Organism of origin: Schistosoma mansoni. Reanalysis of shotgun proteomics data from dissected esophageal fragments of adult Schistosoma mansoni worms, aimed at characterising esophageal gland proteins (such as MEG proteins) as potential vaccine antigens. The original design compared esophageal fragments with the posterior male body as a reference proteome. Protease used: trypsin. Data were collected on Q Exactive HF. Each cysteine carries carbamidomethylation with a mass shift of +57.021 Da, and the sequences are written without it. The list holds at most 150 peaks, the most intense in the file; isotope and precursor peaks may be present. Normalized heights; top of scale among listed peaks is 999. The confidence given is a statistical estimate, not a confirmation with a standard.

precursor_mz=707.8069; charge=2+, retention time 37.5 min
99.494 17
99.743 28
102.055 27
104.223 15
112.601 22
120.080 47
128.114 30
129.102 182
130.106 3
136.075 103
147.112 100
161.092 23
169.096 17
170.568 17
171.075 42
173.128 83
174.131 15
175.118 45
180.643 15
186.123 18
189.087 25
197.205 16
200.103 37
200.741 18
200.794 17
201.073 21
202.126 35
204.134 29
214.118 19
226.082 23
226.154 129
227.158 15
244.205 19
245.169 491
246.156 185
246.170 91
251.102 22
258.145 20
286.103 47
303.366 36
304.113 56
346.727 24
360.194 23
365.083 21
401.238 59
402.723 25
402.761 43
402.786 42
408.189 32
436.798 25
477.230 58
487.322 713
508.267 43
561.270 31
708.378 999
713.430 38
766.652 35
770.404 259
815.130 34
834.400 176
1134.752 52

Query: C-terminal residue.
K (lysine).

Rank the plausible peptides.
TSDYNPLM(ox)GDTGK
ID confidence: confident

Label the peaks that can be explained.
y1 (147.112) | y2 (204.134) | y5 (477.230) | y8 (834.400) | b2 (189.087) | b3 (304.113) | y1-H2O (129.102) | y2-H2O (186.123) | y8-CH4SO (770.404) | b2-H2O (171.075) | b3-H2O (286.103) | a2 (161.092) | immonium Y (136.075) | y1-H2O isotope (130.106)

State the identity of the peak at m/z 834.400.
Identity of m/z 834.400: y8 - the last 8 residues (PLMGDTGK), charge 1+.

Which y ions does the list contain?
y1, y2, y5 and y8.

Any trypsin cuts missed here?
It has none.